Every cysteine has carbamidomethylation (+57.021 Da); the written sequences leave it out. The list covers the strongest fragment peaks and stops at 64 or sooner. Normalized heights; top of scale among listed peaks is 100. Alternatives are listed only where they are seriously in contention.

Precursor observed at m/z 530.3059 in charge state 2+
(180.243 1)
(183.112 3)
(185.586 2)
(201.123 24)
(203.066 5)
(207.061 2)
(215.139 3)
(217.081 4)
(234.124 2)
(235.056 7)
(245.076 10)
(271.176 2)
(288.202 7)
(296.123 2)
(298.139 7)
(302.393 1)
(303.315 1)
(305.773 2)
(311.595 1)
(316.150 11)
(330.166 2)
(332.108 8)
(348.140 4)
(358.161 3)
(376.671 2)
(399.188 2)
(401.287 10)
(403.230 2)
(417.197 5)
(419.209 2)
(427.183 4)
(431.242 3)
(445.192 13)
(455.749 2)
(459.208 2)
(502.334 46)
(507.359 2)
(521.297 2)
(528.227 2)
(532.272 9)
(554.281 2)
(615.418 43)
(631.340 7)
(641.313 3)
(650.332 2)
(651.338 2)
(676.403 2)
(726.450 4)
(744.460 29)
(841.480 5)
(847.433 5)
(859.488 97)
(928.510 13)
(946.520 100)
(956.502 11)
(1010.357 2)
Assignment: LSDELTILR (high, 99%)
Mods: none
Molecular formula: C46H82N12O16
Calculated mass: 1058.5972 Da
Bonds covered: 7 of 8
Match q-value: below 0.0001
Source protein: Protein CASP (CTHT_0067910, G0SGX5)
Measured neutral mass: 1058.597 Da
Labelled peaks: 288.202: y2, 401.287: y3, 502.334: y4, 615.418: y5, 744.460: y6, 859.488: y7, 946.520: y8, 201.123: b2, 316.150: b3, 445.192: b4, 271.176: y2-NH3, 726.450: y6-H2O, 841.480: y7-H2O, 928.510: y8-H2O, 183.112: b2-H2O, 298.139: b3-H2O, 427.183: b4-H2O, 641.313: b6-H2O, 417.197: a4, 521.297: precursor-H2O²⁺, 203.066: internal-SD, 215.139: internal-LT, 217.081: internal-DE-CO, 245.076: internal-DE, 332.108: internal-SDE, 358.161: internal-DEL, 459.208: internal-DELT

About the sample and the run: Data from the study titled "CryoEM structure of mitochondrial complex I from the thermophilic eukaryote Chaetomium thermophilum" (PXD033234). Organism: Thermochaetoides thermophila. Sample details: material: purified mitochondrial complex I. Proteins were digested with trypsin. Acquisition details: instrument Orbitrap Fusion Lumos, fragmentation HCD.